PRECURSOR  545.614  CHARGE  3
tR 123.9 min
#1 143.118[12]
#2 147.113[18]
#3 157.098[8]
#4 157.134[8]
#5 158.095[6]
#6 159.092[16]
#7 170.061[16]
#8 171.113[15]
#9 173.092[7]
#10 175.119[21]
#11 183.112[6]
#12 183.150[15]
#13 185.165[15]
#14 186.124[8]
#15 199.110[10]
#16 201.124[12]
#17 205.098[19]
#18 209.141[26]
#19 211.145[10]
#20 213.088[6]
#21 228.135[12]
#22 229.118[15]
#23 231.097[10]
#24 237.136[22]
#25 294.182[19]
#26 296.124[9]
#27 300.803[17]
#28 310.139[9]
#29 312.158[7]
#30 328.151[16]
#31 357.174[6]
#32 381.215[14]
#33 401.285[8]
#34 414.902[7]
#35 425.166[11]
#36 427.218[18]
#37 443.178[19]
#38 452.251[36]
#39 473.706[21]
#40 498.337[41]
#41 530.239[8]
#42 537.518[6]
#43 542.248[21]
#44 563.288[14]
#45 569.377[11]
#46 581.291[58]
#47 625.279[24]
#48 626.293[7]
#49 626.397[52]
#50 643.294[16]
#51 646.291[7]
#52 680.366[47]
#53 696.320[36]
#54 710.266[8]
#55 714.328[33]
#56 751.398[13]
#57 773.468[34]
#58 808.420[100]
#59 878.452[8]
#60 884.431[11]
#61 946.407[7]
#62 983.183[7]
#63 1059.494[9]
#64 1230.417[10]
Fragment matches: int. IG-28 (143.12), y1 (147.11), int. IG (171.11), int. TA (173.09), int. VT-18 (183.11), int. PT (199.11), int. VT (201.12), b2 (213.09), int. GAV (228.14), int. EV (229.12), int. TE (231.10), y2 (294.18), b3-18 (296.12), int. PTE-18 (310.14), int. PTE (328.15), y3 (381.22), b4-18 (425.17), int. PTEV (427.22), b4 (443.18), y4 (452.25), b5 (542.25), y5-18 (563.29), y5 (581.29), b6-18 (625.28), b6 (643.29), y6 (680.37), b7-18 (696.32), b7 (714.33), y7 (751.40), y8 (808.42), b9 (884.43)
Call: DPTEVTAIGAVEASFK, 99%
Modified residues: none | Molecular formula: C72H115N17O26 | Monoisotopic mass: 1633.8199 Da | Share of listed intensity explained: 58% | Bonds covered: 13 of 15 | Protein: Pyruvate kinase PKLR (Pklr, P12928) | Protein's organism: Rattus norvegicus
Likely interfering peptide: HVVGDHADDLYSVFGAPILR, charge 4, m/z 546.03; its peaks: y1 (175.12), b2 (237.14), y3 (401.29), y5 (569.38), y6 (626.40), y7 (773.47), b9 (946.41), b10 (1059.49)

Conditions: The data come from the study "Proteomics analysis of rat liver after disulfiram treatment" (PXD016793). The biological source of the sample is Rattus norvegicus. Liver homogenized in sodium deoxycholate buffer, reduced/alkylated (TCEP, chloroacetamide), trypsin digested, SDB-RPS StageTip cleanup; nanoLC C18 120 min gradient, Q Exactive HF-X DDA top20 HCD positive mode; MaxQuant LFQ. The sample: strain: Sprague-Dawley; material: liver; treatment: none (standard diet alone); dose: 0 mg/kg body weight; medium: standard diet; time: 12 weeks. Digested with trypsin. How were the ions fragmented? By HCD.